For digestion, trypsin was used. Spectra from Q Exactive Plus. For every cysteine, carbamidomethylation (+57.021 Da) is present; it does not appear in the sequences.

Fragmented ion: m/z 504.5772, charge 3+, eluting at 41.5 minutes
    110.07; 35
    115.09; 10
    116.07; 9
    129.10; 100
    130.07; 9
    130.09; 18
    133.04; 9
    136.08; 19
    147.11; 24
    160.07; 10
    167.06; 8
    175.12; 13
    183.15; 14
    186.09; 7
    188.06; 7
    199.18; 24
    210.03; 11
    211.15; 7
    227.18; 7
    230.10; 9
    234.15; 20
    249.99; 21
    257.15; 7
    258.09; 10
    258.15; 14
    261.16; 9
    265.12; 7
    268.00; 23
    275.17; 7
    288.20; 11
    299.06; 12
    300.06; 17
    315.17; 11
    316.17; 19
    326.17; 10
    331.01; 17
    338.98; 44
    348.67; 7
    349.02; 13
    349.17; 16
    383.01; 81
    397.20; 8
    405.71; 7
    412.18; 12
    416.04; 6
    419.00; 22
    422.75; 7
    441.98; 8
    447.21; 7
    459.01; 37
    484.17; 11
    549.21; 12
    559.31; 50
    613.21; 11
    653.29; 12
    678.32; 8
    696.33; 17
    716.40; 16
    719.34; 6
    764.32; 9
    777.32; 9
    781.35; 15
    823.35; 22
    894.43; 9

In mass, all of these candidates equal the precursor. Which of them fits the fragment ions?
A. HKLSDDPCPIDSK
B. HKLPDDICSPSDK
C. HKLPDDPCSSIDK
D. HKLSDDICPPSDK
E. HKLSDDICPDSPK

A, sequence HKLSDDPCPIDSK.

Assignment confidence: 99%
Annotated peaks:
110.07  immonium H
129.10  y_1-H2O
130.09  y_1-NH3
133.04  immonium C(cam)
147.11  y_1
234.15  y_2
348.67  b_6^2+
349.17  y_3
397.20  b_7^2+
559.31  y_5
678.32  b_6-H2O
696.33  b_6
719.34  y_6